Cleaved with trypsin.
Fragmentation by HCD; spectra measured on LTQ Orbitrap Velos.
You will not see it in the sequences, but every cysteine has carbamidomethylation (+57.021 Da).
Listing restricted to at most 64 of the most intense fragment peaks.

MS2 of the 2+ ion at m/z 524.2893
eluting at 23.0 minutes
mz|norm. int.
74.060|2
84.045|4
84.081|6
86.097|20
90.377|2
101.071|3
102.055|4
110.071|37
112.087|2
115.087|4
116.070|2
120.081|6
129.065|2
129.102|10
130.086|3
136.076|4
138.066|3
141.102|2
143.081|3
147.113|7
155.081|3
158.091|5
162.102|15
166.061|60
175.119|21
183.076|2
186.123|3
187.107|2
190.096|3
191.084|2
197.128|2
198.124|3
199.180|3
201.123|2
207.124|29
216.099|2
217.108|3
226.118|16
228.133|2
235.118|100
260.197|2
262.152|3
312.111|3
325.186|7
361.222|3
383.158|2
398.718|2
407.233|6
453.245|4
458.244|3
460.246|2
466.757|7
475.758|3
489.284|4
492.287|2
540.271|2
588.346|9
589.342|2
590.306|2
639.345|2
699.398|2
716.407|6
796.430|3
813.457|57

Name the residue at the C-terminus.
Arginine [R].

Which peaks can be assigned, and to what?
175.119: y1 +R | 361.222: y3 +SV | 588.346: y5 +VQ | 716.407: y6 +Q | 813.457: y7 +P | 407.233: y7 2+ | 475.758: y8 2+ +H | 235.118: b2 +PH | 158.091: y1-NH3 | 796.430: y7-NH3 | 398.718: y7-NH3 2+ | 466.757: y8-H2O 2+ | 217.108: b2-H2O | 207.124: a2 | 187.107: internal SV | 198.124: internal PQ-CO | 216.099: internal QS | 226.118: internal PQ | 228.133: internal QV | 325.186: internal PQV | 453.245: internal PQVQ | 639.345: internal PQVQSV | 84.045: Q-NH3 immonium | 101.071: Q immonium | 110.071: H immonium | 112.087: R-NH3 immonium

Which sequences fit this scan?
PHPQVQSVR
Probability correct: 0.99

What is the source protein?
Beta-crystallin B2 (Crybb2, P62696), residues 180 to 188.